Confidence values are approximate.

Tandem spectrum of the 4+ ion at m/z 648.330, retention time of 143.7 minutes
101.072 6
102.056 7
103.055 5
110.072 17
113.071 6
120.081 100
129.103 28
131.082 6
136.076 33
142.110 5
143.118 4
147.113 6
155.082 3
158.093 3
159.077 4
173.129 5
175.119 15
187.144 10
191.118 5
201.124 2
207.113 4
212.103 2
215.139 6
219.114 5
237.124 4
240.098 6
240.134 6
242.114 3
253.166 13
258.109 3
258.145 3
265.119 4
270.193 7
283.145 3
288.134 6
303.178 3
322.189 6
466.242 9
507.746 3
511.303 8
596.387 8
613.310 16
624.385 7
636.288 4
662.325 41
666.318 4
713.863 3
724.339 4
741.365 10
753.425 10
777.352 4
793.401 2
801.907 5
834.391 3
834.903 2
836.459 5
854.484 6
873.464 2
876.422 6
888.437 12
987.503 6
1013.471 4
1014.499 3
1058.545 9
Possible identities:
1) LRPGSIETYEQEKAVFQFYQR selected as M+1, probability 75%
2) LRPGSIETYEQ[Deamidated]EKAVFQFYQR, probability 15%
The 1 Da shift has two readings: isotope or deamidation.
Precursor neutral mass: 2589.291 Da (M+1 peak)
Peak identities, taking the likeliest candidate:
101.072	immonium Q
102.056	immonium E
120.081	immonium F
136.076	immonium Y
155.082	int(PG)
158.093	y1-NH3
173.129	int(SI-CO)
175.119	y1
201.124	int(SI)
237.124	int(TY-CO)
240.098	int(EQ-H2O)
240.134	int(EK-H2O)
242.114	int(PGS)
253.166	b2-NH3
258.109	int(EQ)
258.145	int(EK)
265.119	int(TY)
270.193	b2
303.178	y2
466.242	y3
511.303	b5
596.387	a6
613.310	y4
624.385	b6
713.863	y11-NH3 2+
724.339	y5-NH3
741.365	y5
753.425	b7
793.401	b14-NH3 2+
801.907	b14 2+
836.459	b8-H2O
854.484	b8
888.437	y6
987.503	y7
1058.545	y8

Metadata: Sample organism: Homo sapiens. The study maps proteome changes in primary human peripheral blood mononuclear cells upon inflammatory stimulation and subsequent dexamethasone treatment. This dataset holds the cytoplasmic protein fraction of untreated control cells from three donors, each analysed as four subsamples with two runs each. The peptides come from proteins digested with trypsin. These are HCD spectra.